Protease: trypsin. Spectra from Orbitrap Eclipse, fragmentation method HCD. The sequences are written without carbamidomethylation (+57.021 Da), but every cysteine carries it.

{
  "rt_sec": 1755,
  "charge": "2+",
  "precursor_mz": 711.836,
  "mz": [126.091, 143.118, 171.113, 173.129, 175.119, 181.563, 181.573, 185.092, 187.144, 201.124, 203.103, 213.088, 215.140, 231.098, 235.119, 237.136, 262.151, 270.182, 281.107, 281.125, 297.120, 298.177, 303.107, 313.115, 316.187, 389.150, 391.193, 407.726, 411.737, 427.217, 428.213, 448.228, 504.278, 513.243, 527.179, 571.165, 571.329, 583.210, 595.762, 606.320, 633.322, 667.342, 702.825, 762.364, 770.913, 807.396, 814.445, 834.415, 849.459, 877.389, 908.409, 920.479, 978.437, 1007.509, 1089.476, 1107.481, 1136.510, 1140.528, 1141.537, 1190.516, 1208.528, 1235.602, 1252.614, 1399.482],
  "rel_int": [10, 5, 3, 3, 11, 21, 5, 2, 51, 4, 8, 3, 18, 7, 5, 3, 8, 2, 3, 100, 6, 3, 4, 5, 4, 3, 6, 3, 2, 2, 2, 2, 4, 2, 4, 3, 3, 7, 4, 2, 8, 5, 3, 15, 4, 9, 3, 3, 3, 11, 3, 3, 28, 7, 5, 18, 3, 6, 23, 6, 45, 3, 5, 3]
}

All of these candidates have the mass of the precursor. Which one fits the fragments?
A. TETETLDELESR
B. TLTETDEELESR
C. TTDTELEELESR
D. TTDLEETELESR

It's B: TLTETDEELESR. Matched b and y ions stand at 6 for A, 12 for B, 7 for C and 6 for D.

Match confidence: 99%
Fragment assignments: {"y1": 175.119, "y2": 262.151, "y3": 391.193, "y4": 504.278, "y5": 633.322, "y6": 762.364, "y7": 877.389, "y8": 978.437, "y9": 1107.481, "y10": 1208.528, "b2": 215.140, "b3": 316.187, "y9-H2O": 1089.476, "y10-H2O": 1190.516, "y10-H2O 2+": 595.762, "b3-H2O": 298.177, "b4-H2O": 427.217, "a2": 187.144, "prec-H2O 2+": 702.825, "int. TE-CO": 203.103, "int. TE-H2O": 213.088, "int. TE": 231.098}